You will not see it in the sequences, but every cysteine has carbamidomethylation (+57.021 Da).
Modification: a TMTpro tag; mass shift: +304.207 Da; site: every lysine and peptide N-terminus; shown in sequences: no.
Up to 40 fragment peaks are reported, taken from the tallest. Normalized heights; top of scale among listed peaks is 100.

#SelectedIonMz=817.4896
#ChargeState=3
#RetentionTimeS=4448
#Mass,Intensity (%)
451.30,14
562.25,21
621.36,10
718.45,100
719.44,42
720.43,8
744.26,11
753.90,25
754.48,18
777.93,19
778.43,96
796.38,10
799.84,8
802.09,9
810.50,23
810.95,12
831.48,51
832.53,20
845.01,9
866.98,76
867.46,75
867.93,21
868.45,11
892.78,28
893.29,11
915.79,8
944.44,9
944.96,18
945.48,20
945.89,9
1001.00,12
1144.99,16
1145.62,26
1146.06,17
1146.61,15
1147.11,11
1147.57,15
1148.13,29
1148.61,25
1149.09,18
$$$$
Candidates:
  QEPGDNKEILPGLK 99%
Modifications: only the fixed ones
Calculated monoisotopic mass: 2449.4362 Da
Explained intensity: 43%
Bonds covered: 5 of 13
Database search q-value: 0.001
Observed mass: 2449.447 Da
Explained peaks: y1 (451.30) | b2 (562.25) | y3 (621.36) | y4 (718.45) | y4 iso1 (719.44) | b8^2 or y8^2 (753.90) | b9^2 or y9^2 (810.50) | y5 or b5 (831.48) | b10^2 (866.98) | b11^2 (915.79) | y6 or b12^2 (944.44) | y12^2 (944.96) | b6 (945.48)

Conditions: Derived from Macaca mulatta. Experimental condition: run type: fraction series; material: seminal fluid; mixed conditions: pre-THC, moderate THC, heavy THC and post-discontinuation samples plus pooled reference. Digestion enzyme: trypsin. The instrument was Orbitrap Fusion. Fragment tolerance: 0.5 m/z.